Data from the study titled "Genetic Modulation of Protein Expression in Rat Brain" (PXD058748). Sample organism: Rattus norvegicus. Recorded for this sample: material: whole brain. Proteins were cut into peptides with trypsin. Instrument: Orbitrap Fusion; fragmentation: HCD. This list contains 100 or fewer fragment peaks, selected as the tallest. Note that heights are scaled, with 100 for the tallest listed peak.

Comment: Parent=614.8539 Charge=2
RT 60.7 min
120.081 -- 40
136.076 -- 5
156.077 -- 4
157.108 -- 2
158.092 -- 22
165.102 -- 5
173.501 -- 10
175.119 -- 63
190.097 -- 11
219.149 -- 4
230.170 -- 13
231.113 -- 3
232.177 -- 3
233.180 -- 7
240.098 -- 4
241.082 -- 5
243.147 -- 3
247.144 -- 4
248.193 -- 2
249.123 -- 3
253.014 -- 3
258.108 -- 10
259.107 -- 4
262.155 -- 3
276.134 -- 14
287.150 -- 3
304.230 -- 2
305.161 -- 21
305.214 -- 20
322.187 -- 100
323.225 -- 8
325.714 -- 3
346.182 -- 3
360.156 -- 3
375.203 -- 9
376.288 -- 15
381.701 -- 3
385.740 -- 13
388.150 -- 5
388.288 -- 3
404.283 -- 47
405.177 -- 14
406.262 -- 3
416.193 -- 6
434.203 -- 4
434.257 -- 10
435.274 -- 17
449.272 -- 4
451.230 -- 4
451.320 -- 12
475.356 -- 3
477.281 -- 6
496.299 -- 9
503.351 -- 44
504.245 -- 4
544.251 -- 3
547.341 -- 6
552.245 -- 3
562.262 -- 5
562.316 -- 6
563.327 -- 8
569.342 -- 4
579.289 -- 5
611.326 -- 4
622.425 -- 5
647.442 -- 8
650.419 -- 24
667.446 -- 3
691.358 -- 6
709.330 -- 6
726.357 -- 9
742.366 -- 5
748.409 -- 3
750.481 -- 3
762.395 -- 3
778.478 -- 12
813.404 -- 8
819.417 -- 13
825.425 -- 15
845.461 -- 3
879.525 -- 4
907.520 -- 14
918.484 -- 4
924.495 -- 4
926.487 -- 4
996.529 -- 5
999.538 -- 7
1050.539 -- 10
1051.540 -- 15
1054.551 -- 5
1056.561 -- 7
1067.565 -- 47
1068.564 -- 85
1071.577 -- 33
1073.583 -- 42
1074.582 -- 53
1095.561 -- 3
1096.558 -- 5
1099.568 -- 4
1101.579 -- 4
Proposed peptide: [+304.2071]-VVFQEFR (confident)
Monoisotopic mass: 1227.6936 Da
Precursor mass error: -0.3 ppm
Bond coverage: 6 of 6
From protein: Myosin-9 (Myh9, Q62812)
Location: 712-718
Taxon: Rattus norvegicus
Precursor neutral mass: 1227.693 Da
Order not fixed by the main ion series: none
Marked peaks: 175.12: y1; 322.19: y2; 451.23: y3; 579.29: y4; 726.36: y5; 825.43: y6; 404.28: b1; 503.35: b2; 650.42: b3; 778.48: b4; 907.52: b5; 157.11: y1-H2O; 158.09: y1-NH3; 305.16: y2-NH3; 434.20: y3-NH3; 562.26: y4-NH3; 709.33: y5-NH3; 376.29: a1; 475.36: a2; 622.43: a3; 750.48: a4; 879.53: a5; 375.20: internal-VFQ; 405.18: internal-FQE; 504.25: internal-VFQE; 552.25: internal-FQEF; 120.08: F immonium; 305.21: tag ion